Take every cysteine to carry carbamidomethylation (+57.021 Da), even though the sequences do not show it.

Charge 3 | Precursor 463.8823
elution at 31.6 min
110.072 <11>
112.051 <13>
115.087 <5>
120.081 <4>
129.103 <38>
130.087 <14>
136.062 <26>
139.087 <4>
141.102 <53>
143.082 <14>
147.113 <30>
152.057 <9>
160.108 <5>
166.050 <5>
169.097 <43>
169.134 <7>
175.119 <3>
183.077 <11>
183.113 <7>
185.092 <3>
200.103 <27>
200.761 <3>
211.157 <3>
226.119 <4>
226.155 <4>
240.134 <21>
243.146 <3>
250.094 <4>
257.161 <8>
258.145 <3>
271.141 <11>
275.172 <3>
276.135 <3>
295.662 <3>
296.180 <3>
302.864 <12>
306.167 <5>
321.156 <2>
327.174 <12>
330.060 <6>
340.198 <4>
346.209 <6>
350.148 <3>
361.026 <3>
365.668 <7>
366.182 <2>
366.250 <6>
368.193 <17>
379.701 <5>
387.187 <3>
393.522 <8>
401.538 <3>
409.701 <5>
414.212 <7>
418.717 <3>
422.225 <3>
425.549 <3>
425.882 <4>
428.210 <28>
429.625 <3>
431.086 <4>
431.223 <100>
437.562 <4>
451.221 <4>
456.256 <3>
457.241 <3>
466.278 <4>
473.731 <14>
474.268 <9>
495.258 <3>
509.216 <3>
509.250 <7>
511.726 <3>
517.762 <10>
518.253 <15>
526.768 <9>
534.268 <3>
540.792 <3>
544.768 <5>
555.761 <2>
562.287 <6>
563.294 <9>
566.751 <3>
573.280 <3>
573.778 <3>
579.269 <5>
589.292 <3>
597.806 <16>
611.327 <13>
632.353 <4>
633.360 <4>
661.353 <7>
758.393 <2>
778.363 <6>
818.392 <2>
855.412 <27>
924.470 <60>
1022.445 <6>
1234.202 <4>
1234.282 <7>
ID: PAAQPS(+79.97)FHQAQK
Certainty: 99%
Chemical formula: C58H89N18O20P; Intensity explained: 62%; Backbone bonds with an ion: 9 of 11; Taxon: Homo sapiens
Ions assigned: 147.113 y1, 275.172 y2, 346.209 y3, 474.268 y4, 611.327 y5, 306.167 y5²⁺, 758.393 y6, 379.701 y6²⁺, 1022.445 y8, 511.726 y8²⁺, 169.097 b2, 240.134 b3, 368.193 b4, 129.103 y1-H2O, 130.087 y1-NH3, 257.161 y2-H2O, 258.145 y2-NH3, 456.256 y4-H2O, 457.241 y4-NH3, 414.212 y7-H3PO4²⁺, 924.470 y8-H3PO4, 526.768 y9-H3PO4²⁺, 566.751 y9-H2O²⁺, 562.287 y10-H3PO4²⁺, 597.806 y11-H3PO4²⁺, 534.268 b6-H3PO4, 818.392 b8-H3PO4, 409.701 b8-H3PO4²⁺, 473.731 b9-H3PO4²⁺, 509.250 b10-H3PO4²⁺, 573.280 b11-H3PO4²⁺, 141.102 a2, 340.198 a4, 431.223 prec-H3PO4³⁺, 115.087 int. AA-CO, 143.082 int. AA, 200.103 int. AQ, 226.119 int. QP, 271.141 int. AAQ, 110.072 H immonium, 120.081 F immonium, 573.778 b11-H3PO4²⁺ 13C

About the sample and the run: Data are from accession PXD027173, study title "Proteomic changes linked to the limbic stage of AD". Species sampled: Homo sapiens. Recorded for this sample: material: brain tissue, entorhinal cortex; clinical group: Alzheimer's disease (Braak stage III-IV); extract: Fe(III)-IMAC phosphopeptide enrichment. The proteins were cleaved with trypsin. Fragmentation by HCD; spectra measured on Q Exactive HF.